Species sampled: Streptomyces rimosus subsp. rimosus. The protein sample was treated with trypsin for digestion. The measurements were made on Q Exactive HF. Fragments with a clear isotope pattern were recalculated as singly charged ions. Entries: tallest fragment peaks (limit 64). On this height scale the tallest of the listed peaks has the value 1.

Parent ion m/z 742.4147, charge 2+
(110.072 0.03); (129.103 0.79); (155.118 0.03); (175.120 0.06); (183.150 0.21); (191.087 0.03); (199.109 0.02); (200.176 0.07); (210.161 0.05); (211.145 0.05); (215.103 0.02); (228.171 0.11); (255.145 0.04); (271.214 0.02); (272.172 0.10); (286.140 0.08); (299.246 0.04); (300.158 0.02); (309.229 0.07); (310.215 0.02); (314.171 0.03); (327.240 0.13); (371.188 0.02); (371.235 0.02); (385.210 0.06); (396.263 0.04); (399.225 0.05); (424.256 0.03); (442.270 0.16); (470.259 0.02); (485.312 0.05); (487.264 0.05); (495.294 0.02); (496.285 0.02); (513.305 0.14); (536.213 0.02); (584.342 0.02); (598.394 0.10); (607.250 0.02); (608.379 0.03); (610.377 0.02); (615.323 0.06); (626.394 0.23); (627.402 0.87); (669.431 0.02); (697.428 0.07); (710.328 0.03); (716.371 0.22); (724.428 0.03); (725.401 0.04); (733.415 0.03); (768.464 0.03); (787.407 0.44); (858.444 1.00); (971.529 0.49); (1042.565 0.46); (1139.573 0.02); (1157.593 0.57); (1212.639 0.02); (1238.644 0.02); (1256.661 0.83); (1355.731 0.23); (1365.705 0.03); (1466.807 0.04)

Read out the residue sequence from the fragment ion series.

The precursor ion at m/z 742.4147 carries charge 2+, so its neutral mass is 1482.815 Da.

Start at 19.018 (water plus a proton) and follow the y series from the C-terminus:
y1 175.120: +156.102 = R
y2 272.172: +97.052 = P
y4 487.264: +215.092 = maybe N + T, or Q + S; order not shown
y5 615.323: +128.059 = Q
y6 716.371: +101.048 = T
y7 787.407: +71.036 = A
y8 858.444: +71.037 = A
y9 971.529: +113.085 = L/I
y10 1042.565: +71.036 = A
y11 1157.593: +115.028 = D
y12 1256.661: +99.068 = V
y13 1355.731: +99.070 = V
Intact peptide (MH+) less the final y ion: 128.09 = K

The b ions, taken from the N-terminus, build up from a proton (1.007):
b2 228.171: +227.164 = maybe K + V; order not shown
b3 327.240: +99.069 = V
b4 442.270: +115.030 = D
b5 513.305: +71.035 = A
b6 626.394: +113.089 = L/I
b7 697.428: +71.034 = A
b8 768.464: +71.036 = A

What the steps support is KVVDALAATQ<gap 215.092>PR; they leave the rest open. Any L could be I.

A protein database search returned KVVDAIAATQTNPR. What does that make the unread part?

215.092 Da is TN, whose residues add up to 215.091.
The whole peptide comes to 1482.815 Da, against 1482.815 measured.

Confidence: 99%
Matched peaks: [(175.120, "y1"), (272.172, "y2"), (487.264, "y4"), (615.323, "y5"), (716.371, "y6"), (787.407, "y7"), (858.444, "y8"), (971.529, "y9"), (1042.565, "y10"), (1157.593, "y11"), (1256.661, "y12"), (1355.731, "y13"), (228.171, "b2"), (327.240, "b3"), (442.270, "b4"), (513.305, "b5"), (626.394, "b6"), (697.428, "b7"), (768.464, "b8"), (255.145, "y2-NH3"), (1139.573, "y11-H2O"), (1238.644, "y12-H2O"), (210.161, "b2-H2O"), (211.145, "b2-NH3"), (309.229, "b3-H2O"), (310.215, "b3-NH3"), (424.256, "b4-H2O"), (495.294, "b5-H2O"), (608.379, "b6-H2O"), (200.176, "a2"), (299.246, "a3"), (485.312, "a5"), (598.394, "a6"), (669.431, "a7"), (733.415, "precursor-H2O^2+"), (215.103, "int. VD"), (286.140, "int. VDA"), (300.158, "int. DAI"), (314.171, "int. VVD"), (385.210, "int. VVDA"), (399.225, "int. VDAI")]